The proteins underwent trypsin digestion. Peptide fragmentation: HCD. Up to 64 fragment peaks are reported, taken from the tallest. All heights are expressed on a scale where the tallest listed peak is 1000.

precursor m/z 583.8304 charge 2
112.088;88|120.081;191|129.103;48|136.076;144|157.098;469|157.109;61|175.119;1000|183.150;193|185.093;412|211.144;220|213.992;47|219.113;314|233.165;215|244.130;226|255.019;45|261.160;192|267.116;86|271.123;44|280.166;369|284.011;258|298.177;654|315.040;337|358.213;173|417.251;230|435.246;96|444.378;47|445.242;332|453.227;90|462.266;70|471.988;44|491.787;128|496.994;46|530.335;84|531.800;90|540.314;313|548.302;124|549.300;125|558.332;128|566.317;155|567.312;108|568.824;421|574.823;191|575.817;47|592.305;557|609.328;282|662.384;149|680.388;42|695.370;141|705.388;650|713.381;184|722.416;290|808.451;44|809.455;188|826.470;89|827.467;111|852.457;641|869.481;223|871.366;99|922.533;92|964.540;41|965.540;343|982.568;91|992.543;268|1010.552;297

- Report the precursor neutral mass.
  Result 1165.646 Da; calc: (m/z − 1.00728) × 2.

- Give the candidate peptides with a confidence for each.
  SPLFIFMRR
How sure: high, 99%

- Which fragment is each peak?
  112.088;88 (imm(R-17))|120.081;191 (imm(F))|129.103;48 (n/a)|136.076;144 (n/a)|157.098;469 (a2)|157.109;61 (y1-18)|175.119;1000 (y1)|183.150;193 (int(PL-28))|185.093;412 (b2)|211.144;220 (int(PL))|213.992;47 (n/a)|219.113;314 (n/a)|233.165;215 (int(LF-28))|244.130;226 (n/a)|255.019;45 (n/a)|261.160;192 (int(LF))|267.116;86 (n/a)|271.123;44 (n/a)|280.166;369 (b3-18)|284.011;258 (n/a)|298.177;654 (b3)|315.040;337 (n/a)|358.213;173 (int(PLF))|417.251;230 (a4)|435.246;96 (y6^2)|444.378;47 (n/a)|445.242;332 (b4)|453.227;90 (n/a)|462.266;70 (y3)|471.988;44 (n/a)|491.787;128 (y7^2)|496.994;46 (n/a)|530.335;84 (a5)|531.800;90 (y8-17^2)|540.314;313 (y8^2)|548.302;124 (int(IFMR))|549.300;125 (n/a)|558.332;128 (b5)|566.317;155 (n/a)|567.312;108 (n/a)|568.824;421 (n/a)|574.823;191 (precursor-18^2)|575.817;47 (n/a)|592.305;557 (y4-17)|609.328;282 (y4)|662.384;149 (n/a)|680.388;42 (n/a)|695.370;141 (n/a)|705.388;650 (b6)|713.381;184 (n/a)|722.416;290 (y5)|808.451;44 (n/a)|809.455;188 (n/a)|826.470;89 (n/a)|827.467;111 (n/a)|852.457;641 (y6-17)|869.481;223 (y6)|871.366;99 (n/a)|922.533;92 (n/a)|964.540;41 (a8)|965.540;343 (y7-17)|982.568;91 (y7)|992.543;268 (b8)|1010.552;297 (n/a)

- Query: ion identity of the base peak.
  The peak at m/z 175.119 is the ion y1, which here means the last residue (R), charge 1+.

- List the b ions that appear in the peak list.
  b2, b3, b4, b5, b6 and b8.

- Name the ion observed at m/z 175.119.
  The signal at m/z 175.119 corresponds to y1, namely the last residue (R), charge 1+.